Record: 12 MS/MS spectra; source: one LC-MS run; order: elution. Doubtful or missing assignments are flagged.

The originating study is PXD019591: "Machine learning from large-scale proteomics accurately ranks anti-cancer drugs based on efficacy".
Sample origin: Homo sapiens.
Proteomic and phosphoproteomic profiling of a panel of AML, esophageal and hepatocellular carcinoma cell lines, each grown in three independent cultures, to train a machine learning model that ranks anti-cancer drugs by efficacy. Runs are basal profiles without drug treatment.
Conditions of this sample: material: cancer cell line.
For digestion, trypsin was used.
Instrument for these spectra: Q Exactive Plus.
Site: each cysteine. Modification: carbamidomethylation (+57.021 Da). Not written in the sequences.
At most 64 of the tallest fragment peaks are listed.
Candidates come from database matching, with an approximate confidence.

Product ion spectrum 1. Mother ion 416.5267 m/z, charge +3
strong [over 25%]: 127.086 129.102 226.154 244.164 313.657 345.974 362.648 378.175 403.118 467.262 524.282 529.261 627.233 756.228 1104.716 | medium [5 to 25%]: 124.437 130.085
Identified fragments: [(244.164, "y2 +PK"), (627.233, "y5 +SES[+79.9663]"), (362.648, "y6(2+) +P"), (226.154, "b2 +KP"), (467.262, "b5 +GPS"), (524.282, "b6 +G"), (129.102, "y1-18"), (130.085, "y1-17"), (529.261, "y5-98"), (313.657, "y6-98(2+)")]
Candidate: KPGPSGPSES[+79.9663]PK
Probability: 0.85
Competing matches: none
Modifications: phosphorylation on S10 | Calculated monoisotopic mass: 1246.5595 Da | Bonds covered: 5 of 11 | Protein: Chromosome alignment-maintaining phosphoprotein 1 (CHAMP1, Q96JM3) | Organism: Homo sapiens | Order not fixed by the main ion series: K1-P2, G3-S5, S8-S10, P11-K12

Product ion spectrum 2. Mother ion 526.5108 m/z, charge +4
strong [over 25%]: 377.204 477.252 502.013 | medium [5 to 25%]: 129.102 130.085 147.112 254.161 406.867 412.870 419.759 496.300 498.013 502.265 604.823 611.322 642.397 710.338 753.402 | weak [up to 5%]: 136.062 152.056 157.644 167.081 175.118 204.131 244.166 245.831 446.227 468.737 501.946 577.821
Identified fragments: [(147.112, "y1 +K"), (642.397, "y5"), (419.759, "y7(2+) +PV"), (254.161, "b2 +RP"), (496.300, "b4 +NK"), (753.402, "b6 +QE"), (377.204, "b6(2+)"), (129.102, "y1-18"), (130.085, "y1-17"), (502.013, "precursor-98(4+)"), (502.265, "precursor-98(4+) iso1")]
Candidate: RPNKQEESES[+79.9663]PVERPLK
Probability: 0.70
Competing matches: RPNKQEES[+79.9663]ESPVERPLK, 0.15
These differ only in where the modification sits.
Protein: SRSF protein kinase 1 (SRPK1, Q96SB4) | Organism: Homo sapiens

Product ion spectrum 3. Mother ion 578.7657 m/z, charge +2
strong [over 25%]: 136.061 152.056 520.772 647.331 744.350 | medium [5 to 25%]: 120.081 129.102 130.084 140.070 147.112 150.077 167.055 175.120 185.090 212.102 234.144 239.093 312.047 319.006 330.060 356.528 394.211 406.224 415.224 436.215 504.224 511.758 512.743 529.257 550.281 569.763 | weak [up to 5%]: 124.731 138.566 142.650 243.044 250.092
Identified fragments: [(147.112, "y1 +K"), (234.144, "y2 +S"), (406.224, "y4 +TA"), (550.281, "y6 +GS"), (647.331, "y7 +P"), (129.102, "y1-18"), (130.084, "y1-17"), (415.224, "y9-98(2+)"), (212.102, "b2-18"), (569.763, "precursor-18(2+)")]
Candidate: QTIS[+79.9663]PGSTASK
Probability: 0.95
Competing matches: none
Modifications: phosphorylation on S4 | Calculated monoisotopic mass: 1155.5173 Da | Bonds covered: 5 of 10 | Protein: Neuron navigator 3 (NAV3, Q8IVL0) | Organism: Homo sapiens | Order not fixed by the main ion series: Q1-S4, G6-S7, T8-A9

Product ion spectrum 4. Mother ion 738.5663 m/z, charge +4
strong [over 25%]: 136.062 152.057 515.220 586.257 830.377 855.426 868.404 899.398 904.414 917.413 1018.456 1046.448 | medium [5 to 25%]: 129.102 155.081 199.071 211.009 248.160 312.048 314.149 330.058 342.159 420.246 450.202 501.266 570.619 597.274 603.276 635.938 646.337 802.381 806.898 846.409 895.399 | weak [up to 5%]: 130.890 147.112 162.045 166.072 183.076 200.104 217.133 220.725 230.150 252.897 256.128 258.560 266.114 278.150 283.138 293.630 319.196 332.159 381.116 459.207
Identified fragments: [(147.112, "y1 +K"), (248.160, "y2 +T"), (319.196, "y3 +A"), (420.246, "y4 +T"), (646.337, "y6 +PE"), (635.938, "y17(3+)"), (515.220, "b5"), (586.257, "b6 +A"), (293.630, "b6(2+)"), (342.159, "b7(2+) +P"), (830.377, "b8 +F"), (917.413, "b9 +S"), (459.207, "b9(2+)"), (1046.448, "b10 +E"), (129.102, "y1-18"), (230.150, "y2-18"), (802.381, "y8-98"), (904.414, "y17-98(2+)"), (899.398, "b9-18"), (450.202, "b9-18(2+)"), (1018.456, "a10"), (155.081, "PG internal"), (256.128, "PGT internal"), (314.149, "PFS-18 internal"), (332.159, "PFS internal")]
Candidate: RGEGDAPFSEPGTTS[+79.9663]TQRPSS[+79.9663]PETATK
Probability: 0.20
Competing matches: RGEGDAPFSEPGT[+79.9663]TSTQRPSS[+79.9663]PETATK, 0.15; RGEGDAPFSEPGTT[+79.9663]STQRPSS[+79.9663]PETATK, 0.15; RGEGDAPFSEPGTTSTQRPS[+79.9663]S[+79.9663]PETATK, 0.15
These differ only in where the modification sits.

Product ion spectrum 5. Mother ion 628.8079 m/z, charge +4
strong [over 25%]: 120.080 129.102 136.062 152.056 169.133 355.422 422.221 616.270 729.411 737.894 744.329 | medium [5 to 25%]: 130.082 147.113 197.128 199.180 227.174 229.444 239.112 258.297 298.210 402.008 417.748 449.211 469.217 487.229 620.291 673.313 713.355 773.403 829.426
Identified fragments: [(147.113, "y1 +K"), (422.221, "y4 +STS"), (729.411, "y7 +PPI"), (620.291, "y11(2+)"), (713.355, "y13(2+) +SV"), (239.112, "b2 +HT"), (487.229, "b4 +TF"), (616.270, "b5 +E"), (744.329, "b6 +Q"), (129.102, "y1-18"), (737.894, "y14-98(2+)"), (469.217, "b4-18"), (169.133, "PV-28 internal"), (197.128, "PV internal"), (120.080, "immonium F")]
Candidate: HTTFEQPVFSVSKQS[+79.9663]PPISTSK
Probability: 0.75
Competing matches: HTTFEQPVFSVS[+79.9663]KQSPPISTSK, 0.10; HTTFEQPVFS[+79.9663]VSKQSPPISTSK, 0.05
These differ only in where the modification sits.
Protein: Dual specificity protein kinase TTK (TTK, P33981) | Organism: Homo sapiens

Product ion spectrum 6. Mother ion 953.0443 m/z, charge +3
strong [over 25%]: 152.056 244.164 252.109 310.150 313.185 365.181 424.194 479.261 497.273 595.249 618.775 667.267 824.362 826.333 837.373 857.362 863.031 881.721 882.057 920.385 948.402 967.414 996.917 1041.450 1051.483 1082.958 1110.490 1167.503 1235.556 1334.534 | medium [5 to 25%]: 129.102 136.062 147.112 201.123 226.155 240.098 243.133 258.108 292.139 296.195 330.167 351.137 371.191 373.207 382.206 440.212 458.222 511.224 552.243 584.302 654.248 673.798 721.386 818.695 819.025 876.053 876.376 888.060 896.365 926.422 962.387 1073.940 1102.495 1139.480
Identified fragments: [(147.112, "y1 +K"), (244.164, "y2 +P"), (595.249, "y5 +PSS[+79.9663]"), (837.373, "y7 +LE"), (552.243, "y9(2+) +HE"), (310.150, "b3 +TAH"), (424.194, "b4 +N"), (511.224, "b5 +S"), (826.333, "b8 +EAD"), (129.102, "y1-18"), (226.155, "y2-18"), (313.185, "y3-98"), (497.273, "y5-98"), (948.402, "y8-18"), (967.414, "y16-98(2+)"), (292.139, "b3-18"), (1082.958, "b19-98(2+)"), (920.385, "precursor-98(3+)")]
Candidate: TAHNSEADLEES[+79.9663]FNEHELEPSS[+79.9663]PK
Probability: 0.90
Competing matches: none
Modifications: phosphorylation on S12 and phosphorylation on S22 | Calculated monoisotopic mass: 2856.1165 Da | Bonds covered: 9 of 23 | Protein: PHD finger protein 6 (PHF6, Q8IWS0) | Organism: Homo sapiens | Order not fixed by the main ion series: T1-H3, E6-D8, L9-E15, H16-E17, L18-E19, P20-S22

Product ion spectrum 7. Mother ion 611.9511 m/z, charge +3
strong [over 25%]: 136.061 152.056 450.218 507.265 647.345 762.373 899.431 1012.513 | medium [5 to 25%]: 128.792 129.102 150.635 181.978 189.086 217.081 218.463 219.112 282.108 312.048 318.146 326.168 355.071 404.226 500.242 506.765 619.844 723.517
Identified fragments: [(404.226, "y4"), (647.345, "y7 +SGV"), (762.373, "y8 +D"), (899.431, "y9 +H"), (450.218, "y9(2+)"), (1012.513, "y10 +L"), (506.765, "y10(2+)"), (619.844, "y12(2+) +LI"), (217.081, "b2 +SE"), (189.086, "a2"), (326.168, "PDL internal")]
Candidate: SES[+79.9663]PDLILHDSGVSAAR
Probability: 0.90
Competing matches: none
Modifications: phosphorylation on S3 | Calculated monoisotopic mass: 1832.8306 Da | Bonds covered: 7 of 16 | Protein: Transcription factor Sp9 (SP9, P0CG40) | Organism: Homo sapiens | Order not fixed by the main ion series: S1-E2, S3-D5, S11-V13, S14-R17

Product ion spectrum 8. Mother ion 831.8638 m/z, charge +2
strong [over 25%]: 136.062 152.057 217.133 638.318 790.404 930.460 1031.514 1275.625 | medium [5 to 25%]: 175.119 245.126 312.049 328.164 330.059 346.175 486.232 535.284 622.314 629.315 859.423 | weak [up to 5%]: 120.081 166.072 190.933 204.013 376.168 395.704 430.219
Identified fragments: [(175.119, "y1 +R"), (535.284, "y5"), (622.314, "y6 +S"), (790.404, "y8 +PA"), (395.704, "y8(2+)"), (859.423, "y9-98"), (430.219, "y9-98(2+)"), (930.460, "y10-98"), (1031.514, "y11-98"), (1275.625, "y13-98"), (638.318, "y13-98(2+)"), (328.164, "PFT-18 internal"), (346.175, "PFT internal"), (376.168, "MPF internal"), (120.081, "immonium F")]
Candidate: SAMPFTAS[+79.9663]PASSTTAR
Probability: 0.98
Competing matches: none
Modifications: phosphorylation on S8 | Calculated monoisotopic mass: 1661.7120 Da | Bonds covered: 4 of 15 | Protein: PDZ and LIM domain protein 1 (PDLIM1, O00151) | Organism: Homo sapiens | Order not fixed by the main ion series: S1-S8, P9-A10, S12-A15

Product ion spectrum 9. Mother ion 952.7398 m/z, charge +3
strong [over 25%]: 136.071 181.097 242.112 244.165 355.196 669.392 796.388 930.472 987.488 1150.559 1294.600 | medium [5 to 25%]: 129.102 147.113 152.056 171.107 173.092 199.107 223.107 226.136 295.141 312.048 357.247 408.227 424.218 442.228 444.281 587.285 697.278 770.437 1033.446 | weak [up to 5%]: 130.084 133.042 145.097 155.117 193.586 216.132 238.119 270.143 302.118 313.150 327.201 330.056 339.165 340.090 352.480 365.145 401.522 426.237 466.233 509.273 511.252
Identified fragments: [(147.113, "y1 +K"), (244.165, "y2 +P"), (357.247, "y3 +L"), (444.281, "y4 +S"), (669.392, "y6 +PQ"), (770.437, "y7 +T"), (930.472, "y8 +C"), (987.488, "y9 +G"), (1150.559, "y10 +Y"), (1294.600, "y12 +GS"), (796.388, "y15(2+) +PTV"), (173.092, "b2 +TA"), (340.090, "b3 +S[+79.9663]"), (129.102, "y1-18"), (130.084, "y1-17"), (242.112, "b3-98"), (355.196, "b4-98"), (442.228, "b5-98"), (145.097, "a2"), (181.097, "TP-18 internal"), (199.107, "TP internal"), (295.141, "PQS-18 internal"), (313.150, "PQS internal"), (365.145, "GSYG internal"), (426.237, "PQSL internal"), (133.042, "immonium C(cam)")]
Candidate: TAS[+79.9663]ISSS[+79.9663]PSEGTPTVGSYGCTPQSLPK
Probability: 0.35
Competing matches: TAS[+79.9663]ISSSPSEGT[+79.9663]PTVGSYGCTPQSLPK, 0.30; TAS[+79.9663]ISSSPS[+79.9663]EGTPTVGSYGCTPQSLPK, 0.05; TAS[+79.9663]ISS[+79.9663]SPSEGTPTVGSYGCTPQSLPK, 0.05
These differ only in where the modification sits.

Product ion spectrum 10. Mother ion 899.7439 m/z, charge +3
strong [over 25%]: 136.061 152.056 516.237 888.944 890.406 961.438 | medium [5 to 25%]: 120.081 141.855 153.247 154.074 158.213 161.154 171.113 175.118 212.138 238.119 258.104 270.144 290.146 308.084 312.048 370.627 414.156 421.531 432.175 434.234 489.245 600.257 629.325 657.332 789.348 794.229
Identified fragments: [(175.118, "y1 +R"), (290.146, "y2 +D"), (516.237, "y4 +PE"), (629.325, "y5 +I"), (789.348, "y6 +C"), (890.406, "y7 +T"), (961.438, "y8 +A"), (888.944, "y17(2+)"), (432.175, "b5"), (600.257, "b7 +PA"), (414.156, "b5-18"), (270.144, "APT internal")]
Candidate: SADASPAPGS[+79.9663]PPAPAPTALATCIPEDR
Probability: 0.75
Competing matches: SADASPAPGSPPAPAPT[+79.9663]ALATCIPEDR, 0.05; SADAS[+79.9663]PAPGSPPAPAPTALATCIPEDR, 0.05
These differ only in where the modification sits.
Protein: Undifferentiated embryonic cell transcription factor 1 (UTF1, Q5T230) | Organism: Homo sapiens

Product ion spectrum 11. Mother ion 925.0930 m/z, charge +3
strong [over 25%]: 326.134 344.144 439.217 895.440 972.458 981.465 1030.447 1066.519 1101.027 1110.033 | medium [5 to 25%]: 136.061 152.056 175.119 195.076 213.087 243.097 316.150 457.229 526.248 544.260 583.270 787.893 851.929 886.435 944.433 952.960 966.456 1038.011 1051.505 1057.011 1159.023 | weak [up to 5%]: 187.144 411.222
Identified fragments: [(175.119, "y1 +R"), (1051.505, "y10"), (944.433, "y20(2+)"), (1030.447, "y22(2+) +GD"), (1159.023, "y25(2+) +SGL"), (243.097, "b2 +[+42.0106]-AE"), (344.144, "b3 +T"), (457.229, "b4 +L"), (544.260, "b5 +S"), (787.893, "y17-98(2+)"), (851.929, "y19-98(2+)"), (895.440, "y20-98(2+)"), (952.960, "y21-98(2+)"), (981.465, "y22-98(2+)"), (1038.011, "y23-98(2+)"), (1066.519, "y24-98(2+)"), (1110.033, "y25-98(2+)"), (326.134, "b3-18"), (439.217, "b4-18"), (526.248, "b5-18"), (583.270, "b6-18"), (316.150, "a3")]
Candidate: [+42.0106]-AETLSGLGDSGAAGAAALS[+79.9663]SASSETGTRR
Probability: 0.35
Competing matches: [+42.0106]-AETLSGLGDSGAAGAAALSSAS[+79.9663]SETGTRR, 0.15; [+42.0106]-AETLSGLGDSGAAGAAALSSASS[+79.9663]ETGTRR, 0.15; [+42.0106]-AETLSGLGDSGAAGAAALSS[+79.9663]ASSETGTRR, 0.10
These differ only in where the modification sits.

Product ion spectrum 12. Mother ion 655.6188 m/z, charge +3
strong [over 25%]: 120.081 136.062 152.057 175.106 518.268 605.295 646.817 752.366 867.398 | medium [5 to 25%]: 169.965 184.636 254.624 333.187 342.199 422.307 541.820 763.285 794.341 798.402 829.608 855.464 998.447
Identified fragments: [(333.187, "y3 +TGR"), (518.268, "y5 +GQ"), (605.295, "y6 +S"), (752.366, "y7 +F"), (867.398, "y8 +D"), (998.447, "y9 +M"), (798.402, "b8-98"), (120.081, "immonium F")]
Candidate: S[+79.9663]VSENSLVAMDFSGQTGR
Probability: 0.45
Competing matches: SVSENS[+79.9663]LVAMDFSGQTGR, 0.25; SVS[+79.9663]ENSLVAMDFSGQTGR, 0.20
These differ only in where the modification sits.
Protein: Growth factor receptor-bound protein 10 (GRB10, Q13322) | Organism: Homo sapiens